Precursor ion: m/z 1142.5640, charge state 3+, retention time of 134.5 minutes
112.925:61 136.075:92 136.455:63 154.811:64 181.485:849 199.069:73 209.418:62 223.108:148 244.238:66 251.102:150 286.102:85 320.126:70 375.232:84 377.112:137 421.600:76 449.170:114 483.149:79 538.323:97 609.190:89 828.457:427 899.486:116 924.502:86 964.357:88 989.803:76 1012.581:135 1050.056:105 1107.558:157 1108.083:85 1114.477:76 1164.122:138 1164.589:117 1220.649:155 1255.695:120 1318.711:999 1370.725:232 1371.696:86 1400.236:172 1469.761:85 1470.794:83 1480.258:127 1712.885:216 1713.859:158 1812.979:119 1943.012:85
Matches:
- SYSEC(+57.02)YPVLLDGVMVGWVDKDLAPGIADSLR, 99%
Formula: C153H237N37O48S2 | Mass error: +0.5 ppm | Share of listed intensity explained: 62% | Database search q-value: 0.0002 | Protein match: DNA-directed RNA polymerase I subunit RPA2 (POLR1B, Q9H9Y6) | Residues: 549-579 | Taxon: Homo sapiens | Residues the ladder does not order: S1-Y2, S3-E4, P7-V8, G12-V13, M14-V15, G16-V18, K20-D21, P24-D28, S29-R31
Assigned peaks:
112.925 61 none
136.075 92 Y immonium
136.455 63 none
154.811 64 none
181.485 849 none
199.069 73 none
209.418 62 none
223.108 148 a2
244.238 66 none
251.102 150 b2
286.102 85 none
320.126 70 b3-H2O
375.232 84 y3
377.112 137 int SEC(+57.02)
421.600 76 none
449.170 114 b4-H2O
483.149 79 none
538.323 97 int PVLLD
609.190 89 b5-H2O
828.457 427 y8
899.486 116 y9
924.502 86 none
964.357 88 none
989.803 76 none
1012.581 135 y10
1050.056 105 y20^2
1107.558 157 y21^2
1108.083 85 none
1114.477 76 none
1164.122 138 y22^2
1164.589 117 none
1220.649 155 y23^2
1255.695 120 y12
1318.711 999 y25^2
1370.725 232 y13
1371.696 86 none
1400.236 172 y26^2
1469.761 85 none
1470.794 83 none
1480.258 127 y27^2
1712.885 216 y16
1713.859 158 none
1812.979 119 none
1943.012 85 y18

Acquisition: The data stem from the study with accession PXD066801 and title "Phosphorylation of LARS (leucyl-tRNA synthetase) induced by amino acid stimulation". This sample is of Homo sapiens origin. The sample: strain: HEK293T; material: cells; genotype: overexpression of FLAG-tagged LARS; extract: anti-FLAG affinity purification, in-gel digest of LARS band. Proteins were digested with trypsin. Data acquired on Orbitrap Eclipse.